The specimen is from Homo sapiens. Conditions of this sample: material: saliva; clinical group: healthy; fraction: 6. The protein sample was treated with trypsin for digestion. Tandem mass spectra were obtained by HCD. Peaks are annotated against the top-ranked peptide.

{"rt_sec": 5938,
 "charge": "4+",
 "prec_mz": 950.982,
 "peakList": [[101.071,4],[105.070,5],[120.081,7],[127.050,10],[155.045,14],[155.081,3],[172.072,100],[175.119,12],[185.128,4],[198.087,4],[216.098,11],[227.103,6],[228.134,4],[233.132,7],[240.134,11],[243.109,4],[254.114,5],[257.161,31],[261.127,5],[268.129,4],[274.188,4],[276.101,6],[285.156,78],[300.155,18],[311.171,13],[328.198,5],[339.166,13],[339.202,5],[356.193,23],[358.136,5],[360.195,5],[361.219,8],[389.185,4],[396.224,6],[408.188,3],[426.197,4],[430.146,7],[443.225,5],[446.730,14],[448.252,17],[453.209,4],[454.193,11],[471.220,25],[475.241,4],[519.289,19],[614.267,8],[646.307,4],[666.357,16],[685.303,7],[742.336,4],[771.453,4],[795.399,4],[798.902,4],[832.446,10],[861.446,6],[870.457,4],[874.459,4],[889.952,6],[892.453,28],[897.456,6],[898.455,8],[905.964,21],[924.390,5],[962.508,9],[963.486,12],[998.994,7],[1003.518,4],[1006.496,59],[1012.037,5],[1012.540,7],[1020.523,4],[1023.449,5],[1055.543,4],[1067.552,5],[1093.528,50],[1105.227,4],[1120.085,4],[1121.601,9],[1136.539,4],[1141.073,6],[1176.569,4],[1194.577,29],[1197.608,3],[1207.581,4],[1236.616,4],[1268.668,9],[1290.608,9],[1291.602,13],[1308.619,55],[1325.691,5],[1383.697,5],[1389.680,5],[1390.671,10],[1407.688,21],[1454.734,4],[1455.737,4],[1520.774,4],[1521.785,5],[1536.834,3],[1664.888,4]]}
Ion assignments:
175.119: y1 +R
274.188: y2 +V
361.219: y3 +S
448.252: y4 +S
519.289: y5 +A
666.357: y6 +F
795.399: y7 +E
892.453: y8 +P
446.730: y8++
475.241: y9++ +G
1006.496: y10 +G
1093.528: y11 +S
1308.619: y13 +NT
1407.688: y14 +V
1520.774: y15 +I
1020.523: y28+++
172.072: b2 +GN
285.156: b3 +I
356.193: b4 +A
471.220: b5 +D
742.336: b8 +PSS
898.455: b17++
1003.518: b19++ +PL
1067.552: b20++ +Q
1141.073: b21++ +M(+15.99)
1197.608: b22++ +I
1290.608: y13-H2O
1291.602: y13-NH3
1389.680: y14-H2O
1390.671: y14-NH3
1521.785: y28-NH3++
155.045: b2-NH3
268.129: b3-NH3
339.166: b4-NH3
453.209: b5-H2O
454.193: b5-NH3
257.161: a3
328.198: a4
443.225: a5
155.081: int(GP)
185.128: int(IA)
198.087: int(NT-H2O)
216.098: int(NT)
227.103: int(PE)
228.134: int(NI)
233.132: int(M(+15.99)I-CO)
261.127: int(M(+15.99)I)
276.101: int(QM(+15.99))
300.155: int(IAD)
339.202: int(PLQ)
360.195: int(M(+15.99)IV)
389.185: int(LQM(+15.99))
396.224: int(GPLQ)
101.071: imm(Q)
120.081: imm(F)
Suggested sequence: GNIADPSSPELLHFLFGPLQM(+15.99)IVNTSGGPEFASSVR (prob. 99%)
Molecular formula: C170H262N44O53S
Intensity explained: 73%
Source protein: Epidermal growth factor receptor kinase substrate 8-like protein 1 (EPS8L1, Q8TE68)
Taxon: Homo sapiens
Precursor neutral mass: 3799.899 Da
Order not fixed by the main ion series: G1-N2, P6-S8, P9-G17, P18-L19, N24-T25